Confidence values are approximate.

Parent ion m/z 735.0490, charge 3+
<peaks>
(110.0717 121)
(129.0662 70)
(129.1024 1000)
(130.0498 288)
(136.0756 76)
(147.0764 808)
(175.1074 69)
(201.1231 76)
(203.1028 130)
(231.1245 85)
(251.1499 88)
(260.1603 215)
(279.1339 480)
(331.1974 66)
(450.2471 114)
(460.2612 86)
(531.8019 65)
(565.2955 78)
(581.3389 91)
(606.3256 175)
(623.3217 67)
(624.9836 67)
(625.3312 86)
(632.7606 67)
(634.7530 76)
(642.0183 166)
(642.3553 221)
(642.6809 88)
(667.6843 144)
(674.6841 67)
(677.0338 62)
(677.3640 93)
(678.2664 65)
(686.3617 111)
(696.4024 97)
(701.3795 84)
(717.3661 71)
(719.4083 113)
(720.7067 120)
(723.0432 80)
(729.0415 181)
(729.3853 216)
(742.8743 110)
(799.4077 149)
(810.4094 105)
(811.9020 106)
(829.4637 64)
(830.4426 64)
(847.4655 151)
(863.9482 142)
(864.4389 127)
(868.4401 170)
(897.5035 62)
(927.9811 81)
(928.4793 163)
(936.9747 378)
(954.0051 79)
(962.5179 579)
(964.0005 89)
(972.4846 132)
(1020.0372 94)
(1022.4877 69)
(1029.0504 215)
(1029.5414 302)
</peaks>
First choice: TTKHLNDETTSKQIKSMLQ - confident, 99%
PTMs: none
Elemental formula: C92H159N27O33S
Precursor error: -2.8 ppm
Bond coverage: 11 of 18
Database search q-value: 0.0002
Organism: Homo sapiens
Precursor neutral mass: 2202.125 Da
Order not fixed by the main ion series: N6-D7, E8-T10, S11-K12, K15-M17
Matched peaks:
immonium H 110.0717
y1-H2O 129.0662
y1-NH3 130.0498
y1 147.0764
a2 175.1074
b2 203.1028
internal HL 251.1499
y2 260.1603
b3 331.1974
b4-H2O 450.2471
internal IKSM 460.2612
y9++ 531.8019
b5 581.3389
y5 606.3256
y16+++ 624.9836
y17+++ 667.6843
b6-H2O 677.3640
y6 719.4083
parent-H2O+++ 729.0415
parent-NH3+++ 729.3853
b13++ 742.8743
b14++ 799.4077
b7 810.4094
y14++ 811.9020
y7-H2O 829.4637
y7-NH3 830.4426
y7 847.4655
y15++ 868.4401
y16-H2O++ 927.9811
y16-H2O++ isotope 928.4793
y16++ 936.9747
b17++ 972.4846
b18-H2O++ 1020.0372
b9-H2O 1022.4877
b18++ 1029.0504

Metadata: Taxon: Homo sapiens. Sample details: material: prefrontal cortex, sarkosyl-insoluble filament extract; clinical group: FTLD-TDP type C; extract: sarkosyl-insoluble, chymotrypsin digest; fraction: 4. Digestion was done with chymotrypsin. Fragmentation: HCD; instrument: Q Exactive Plus.